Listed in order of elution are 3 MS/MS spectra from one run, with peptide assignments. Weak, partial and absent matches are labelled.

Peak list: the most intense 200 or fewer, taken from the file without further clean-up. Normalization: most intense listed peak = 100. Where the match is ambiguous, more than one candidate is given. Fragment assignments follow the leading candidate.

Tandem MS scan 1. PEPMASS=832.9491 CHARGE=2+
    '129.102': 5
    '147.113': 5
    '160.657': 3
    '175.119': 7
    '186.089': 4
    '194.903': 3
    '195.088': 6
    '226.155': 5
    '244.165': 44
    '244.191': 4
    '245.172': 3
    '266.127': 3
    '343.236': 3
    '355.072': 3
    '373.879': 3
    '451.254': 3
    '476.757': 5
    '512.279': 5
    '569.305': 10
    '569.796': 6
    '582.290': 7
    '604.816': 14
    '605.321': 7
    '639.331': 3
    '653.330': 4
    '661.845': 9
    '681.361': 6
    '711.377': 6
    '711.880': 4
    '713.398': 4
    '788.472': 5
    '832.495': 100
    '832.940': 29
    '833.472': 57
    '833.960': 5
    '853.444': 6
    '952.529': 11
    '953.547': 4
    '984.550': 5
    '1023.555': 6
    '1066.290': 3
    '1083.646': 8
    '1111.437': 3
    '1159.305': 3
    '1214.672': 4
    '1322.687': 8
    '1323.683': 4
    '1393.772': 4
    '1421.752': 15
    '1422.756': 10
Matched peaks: 129.102: y(1)-H2O; 147.113: y(1); 186.089: int. AN; 195.088: b(2); 244.165: y(2); 266.127: b(3); 343.236: y(3); 451.254: b(4); 476.757: b(9)^2; 512.279: b(10)^2; 569.305: b(11)^2; 582.290: b(5); 604.816: b(12)^2; 605.321: b(12)^2 M+1; 653.330: b(13)-NH3^2; 661.845: b(13)^2; 681.361: b(6); 711.377: b(14)^2; 711.880: b(14)^2 M+1; 713.398: y(7); 853.444: b(8); 952.529: b(9); 984.550: y(10); 1023.555: b(10); 1083.646: y(11); 1214.672: y(12); 1322.687: b(13); 1323.683: b(13) M+1; 1421.752: b(14); 1422.756: b(14) M+1
Best hit: HGAK(cam)MVTAVANANVPK (prob. 0.75)

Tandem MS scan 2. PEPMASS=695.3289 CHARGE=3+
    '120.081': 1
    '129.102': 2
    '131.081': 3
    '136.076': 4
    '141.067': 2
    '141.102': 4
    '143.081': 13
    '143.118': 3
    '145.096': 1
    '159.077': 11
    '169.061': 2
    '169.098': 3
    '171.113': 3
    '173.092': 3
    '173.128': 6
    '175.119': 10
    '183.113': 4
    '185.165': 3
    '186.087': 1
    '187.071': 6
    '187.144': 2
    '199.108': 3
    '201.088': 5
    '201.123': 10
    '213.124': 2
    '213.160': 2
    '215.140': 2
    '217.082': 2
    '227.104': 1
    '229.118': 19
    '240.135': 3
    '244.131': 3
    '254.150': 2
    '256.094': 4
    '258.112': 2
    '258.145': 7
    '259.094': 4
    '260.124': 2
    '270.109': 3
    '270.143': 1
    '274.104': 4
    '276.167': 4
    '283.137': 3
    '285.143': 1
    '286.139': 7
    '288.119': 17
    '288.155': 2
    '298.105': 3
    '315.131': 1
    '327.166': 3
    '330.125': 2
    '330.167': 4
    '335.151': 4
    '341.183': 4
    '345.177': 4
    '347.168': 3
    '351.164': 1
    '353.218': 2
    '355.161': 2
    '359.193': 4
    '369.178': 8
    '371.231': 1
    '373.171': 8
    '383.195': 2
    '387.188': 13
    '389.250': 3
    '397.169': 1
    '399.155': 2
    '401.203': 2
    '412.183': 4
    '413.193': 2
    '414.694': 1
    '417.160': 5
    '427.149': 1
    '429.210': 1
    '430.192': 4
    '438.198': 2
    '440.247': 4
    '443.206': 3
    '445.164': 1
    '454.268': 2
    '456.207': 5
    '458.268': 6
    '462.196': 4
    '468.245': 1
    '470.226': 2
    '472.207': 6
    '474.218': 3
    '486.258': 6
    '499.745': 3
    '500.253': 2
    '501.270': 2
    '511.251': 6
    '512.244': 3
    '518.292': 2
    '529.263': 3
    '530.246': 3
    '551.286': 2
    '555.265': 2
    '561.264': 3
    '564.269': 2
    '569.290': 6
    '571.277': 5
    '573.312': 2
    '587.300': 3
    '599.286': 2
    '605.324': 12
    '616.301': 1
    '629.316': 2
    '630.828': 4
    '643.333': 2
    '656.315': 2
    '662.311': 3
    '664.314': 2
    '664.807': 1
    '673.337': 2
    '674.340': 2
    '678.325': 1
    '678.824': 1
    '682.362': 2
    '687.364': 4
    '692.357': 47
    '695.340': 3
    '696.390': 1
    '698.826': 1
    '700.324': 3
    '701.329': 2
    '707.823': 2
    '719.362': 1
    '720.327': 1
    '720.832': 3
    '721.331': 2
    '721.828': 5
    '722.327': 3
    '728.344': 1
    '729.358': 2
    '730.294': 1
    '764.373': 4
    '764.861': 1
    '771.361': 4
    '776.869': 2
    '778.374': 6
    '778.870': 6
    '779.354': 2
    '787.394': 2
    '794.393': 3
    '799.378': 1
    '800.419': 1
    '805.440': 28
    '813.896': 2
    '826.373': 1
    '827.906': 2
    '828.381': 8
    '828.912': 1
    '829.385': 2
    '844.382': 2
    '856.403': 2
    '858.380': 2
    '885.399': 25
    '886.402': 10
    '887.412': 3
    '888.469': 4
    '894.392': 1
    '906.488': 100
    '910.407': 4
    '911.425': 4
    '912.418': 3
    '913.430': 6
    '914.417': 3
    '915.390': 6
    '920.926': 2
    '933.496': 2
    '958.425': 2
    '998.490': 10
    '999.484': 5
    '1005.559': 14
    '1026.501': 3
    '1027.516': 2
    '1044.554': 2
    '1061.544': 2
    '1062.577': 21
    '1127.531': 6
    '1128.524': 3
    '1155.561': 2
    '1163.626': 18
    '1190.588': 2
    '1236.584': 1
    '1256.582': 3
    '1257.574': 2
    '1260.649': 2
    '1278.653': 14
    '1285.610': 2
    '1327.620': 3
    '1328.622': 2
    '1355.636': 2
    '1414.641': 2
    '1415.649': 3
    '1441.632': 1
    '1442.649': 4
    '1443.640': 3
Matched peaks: 143.081: b(2); 175.119: y(1); 186.087: int. GGA; 244.131: b(3); 270.109: int. TGE-H2O; 283.137: b(4)-H2O; 286.139: y(4)^2; 288.119: int. TGE; 315.131: int. GGAE; 335.151: y(2); 387.188: int. TGEV; 397.169: int. VHC(cam); 412.183: b(5)-H2O; 414.694: y(7)^2; 430.192: b(5); 443.206: y(8)^2; 472.207: y(3); 499.745: y(9)^2; 501.270: a(6); 511.251: b(6)-H2O; 529.263: b(6); 555.265: y(10)-H2O^2; 564.269: y(10)^2; 571.277: y(4); 664.314: y(12)^2; 700.324: y(5); 701.329: y(5) M+1; 721.828: y(13)^2; 722.327: y(13)^2 M+1; 771.361: y(6); 778.374: y(14)^2; 778.870: y(14)^2 M+1; 827.906: y(15)^2; 828.381: y(7); 829.385: y(7) M+1; 885.399: y(8); 886.402: y(8) M+1; 887.412: y(8) M+2; 920.926: y(17)^2; 998.490: y(9); 999.484: y(9) M+1; 1127.531: y(10); 1256.582: b(13); 1257.574: b(13) M+1; 1327.620: y(12); 1328.622: y(12) M+1; 1442.649: y(13); 1443.640: y(13) M+1
Best hit: AATGEVIS(fo)AEELGGAEVHC(cam)R (prob. 0.90)

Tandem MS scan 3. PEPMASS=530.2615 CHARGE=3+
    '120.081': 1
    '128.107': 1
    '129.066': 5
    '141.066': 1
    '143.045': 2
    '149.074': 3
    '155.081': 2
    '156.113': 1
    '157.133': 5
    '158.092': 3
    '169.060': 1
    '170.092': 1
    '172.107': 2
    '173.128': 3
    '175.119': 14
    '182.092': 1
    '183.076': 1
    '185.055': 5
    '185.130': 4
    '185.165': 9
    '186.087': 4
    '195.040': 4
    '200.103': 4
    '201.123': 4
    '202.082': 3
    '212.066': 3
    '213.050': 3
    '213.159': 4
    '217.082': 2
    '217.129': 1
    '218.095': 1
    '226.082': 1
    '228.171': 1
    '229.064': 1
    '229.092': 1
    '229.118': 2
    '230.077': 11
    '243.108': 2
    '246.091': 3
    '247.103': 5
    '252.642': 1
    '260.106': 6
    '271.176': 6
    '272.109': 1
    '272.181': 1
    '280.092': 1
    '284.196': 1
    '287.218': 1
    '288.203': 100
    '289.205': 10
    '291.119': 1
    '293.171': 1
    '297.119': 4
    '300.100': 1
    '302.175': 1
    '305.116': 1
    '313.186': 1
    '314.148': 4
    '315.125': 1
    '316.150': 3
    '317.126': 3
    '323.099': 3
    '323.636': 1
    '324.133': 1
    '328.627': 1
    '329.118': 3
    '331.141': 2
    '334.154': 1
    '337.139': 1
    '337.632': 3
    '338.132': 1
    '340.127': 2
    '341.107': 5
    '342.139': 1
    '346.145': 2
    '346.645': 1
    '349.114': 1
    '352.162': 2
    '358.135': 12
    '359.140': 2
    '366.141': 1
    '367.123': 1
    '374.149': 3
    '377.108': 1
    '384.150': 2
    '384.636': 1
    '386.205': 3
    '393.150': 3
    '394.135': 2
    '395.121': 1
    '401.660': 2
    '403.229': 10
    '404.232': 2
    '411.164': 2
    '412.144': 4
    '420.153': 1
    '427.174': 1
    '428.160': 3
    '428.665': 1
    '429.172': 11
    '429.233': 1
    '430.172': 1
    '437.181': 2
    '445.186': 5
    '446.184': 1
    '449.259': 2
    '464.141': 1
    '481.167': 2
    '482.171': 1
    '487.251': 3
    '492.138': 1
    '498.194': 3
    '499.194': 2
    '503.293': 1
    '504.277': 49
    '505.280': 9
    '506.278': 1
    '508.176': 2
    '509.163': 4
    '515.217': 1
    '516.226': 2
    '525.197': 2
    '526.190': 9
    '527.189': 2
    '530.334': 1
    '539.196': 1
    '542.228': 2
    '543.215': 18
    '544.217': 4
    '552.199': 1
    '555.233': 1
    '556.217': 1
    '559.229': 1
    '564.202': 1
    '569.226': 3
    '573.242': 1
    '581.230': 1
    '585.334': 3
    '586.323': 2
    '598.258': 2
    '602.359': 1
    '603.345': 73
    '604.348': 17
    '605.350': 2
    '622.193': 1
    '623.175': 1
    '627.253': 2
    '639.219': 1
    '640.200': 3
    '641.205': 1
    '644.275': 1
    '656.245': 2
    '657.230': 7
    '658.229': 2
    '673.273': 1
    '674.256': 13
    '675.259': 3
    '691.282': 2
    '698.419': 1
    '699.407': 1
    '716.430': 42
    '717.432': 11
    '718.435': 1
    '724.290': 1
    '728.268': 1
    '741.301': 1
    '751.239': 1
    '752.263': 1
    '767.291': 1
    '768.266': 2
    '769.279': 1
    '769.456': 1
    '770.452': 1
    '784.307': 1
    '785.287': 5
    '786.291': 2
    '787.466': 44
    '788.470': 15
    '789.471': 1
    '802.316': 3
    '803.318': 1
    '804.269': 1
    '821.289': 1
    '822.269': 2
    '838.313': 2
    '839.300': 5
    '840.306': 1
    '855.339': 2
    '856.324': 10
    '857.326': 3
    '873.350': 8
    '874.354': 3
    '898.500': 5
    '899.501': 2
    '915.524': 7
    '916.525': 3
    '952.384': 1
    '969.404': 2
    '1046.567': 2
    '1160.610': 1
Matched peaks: 157.133: int. AL-CO; 158.092: y(1)-NH3; 172.107: int. QA-CO; 173.128: int. VT-CO; 175.119: y(1); 185.130: int. AL; 185.165: int. LV-CO; 186.087: int. AN; 200.103: int. QA; 201.123: int. VT; 202.082: a(2); 212.066: b(2)-H2O; 213.050: b(2)-NH3; 213.159: int. LV; 217.082: int. TD; 218.095: int. NM-CO; 229.118: int. DL; 230.077: b(2); 246.091: int. NM; 252.642: y(4)^2; 260.106: int. MQ; 271.176: y(2)-NH3; 272.181: y(2)-NH3 M+1; 284.196: int. ALV; 288.203: y(2); 289.205: y(2) M+1; 293.171: y(5)-H2O^2; 302.175: y(5)^2; 313.186: int. QAL; 314.148: int. QAN; 316.150: int. VTD; 317.126: int. ANM; 331.141: int. MQA; 340.127: b(3)-H2O; 341.107: b(3)-NH3; 358.135: b(3); 359.140: b(3) M+1; 374.149: int. NMQ; 386.205: y(3)-NH3; 403.229: y(3); 404.232: y(3) M+1; 411.164: b(4)-H2O; 412.144: b(4)-NH3; 429.172: b(4); 429.233: int. LVTD; 430.172: b(4) M+1; 445.186: int. QANM; 449.259: y(8)-H2O^2; 487.251: y(4)-NH3; 504.277: y(4); 505.280: y(4) M+1; 515.217: a(5); 526.190: b(5)-NH3; 527.189: b(5)-NH3 M+1; 543.215: b(5); 544.217: b(5) M+1; 585.334: y(5)-H2O; 586.323: y(5)-NH3; 603.345: y(5); 604.348: y(5) M+1; 605.350: y(5) M+2; 656.245: b(6)-H2O; 657.230: b(6)-NH3; 658.229: b(6)-NH3 M+1; 674.256: b(6); 675.259: b(6) M+1; 698.419: y(6)-H2O; 699.407: y(6)-NH3; 716.430: y(6); 717.432: y(6) M+1; 718.435: y(6) M+2; 769.456: y(7)-H2O; 784.307: b(7)-H2O; 785.287: b(7)-NH3; 786.291: b(7)-NH3 M+1; 787.466: y(7); 788.470: y(7) M+1; 789.471: y(7) M+2; 802.316: b(7); 803.318: b(7) M+1; 855.339: b(8)-H2O; 856.324: b(8)-NH3; 857.326: b(8)-NH3 M+1; 873.350: b(8); 874.354: b(8) M+1; 898.500: y(8)-NH3; 899.501: y(8)-NH3 M+1; 915.524: y(8); 916.525: y(8) M+1; 969.404: b(9)-NH3; 1046.567: y(9); 1160.610: y(10)
Best hit: NN(deam)QANMQALVTDLR (prob. 0.55); else N(deam)NQANMQALVTDLR (prob. 0.45)
Same sequence; the site is what is uncertain.

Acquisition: The study's record names Legionella pneumophila subsp. pneumophila and Legionella pneumophila subsp. pneumophila str. Philadelphia 1. Recorded for this sample: strain: Philadelphia 1 (ATCC 33152); extract: StrepXT affinity purification, SDS-PAGE gel band. Proteins were subjected to digestion with trypsin. Analysis was carried out on Orbitrap Exploris 240.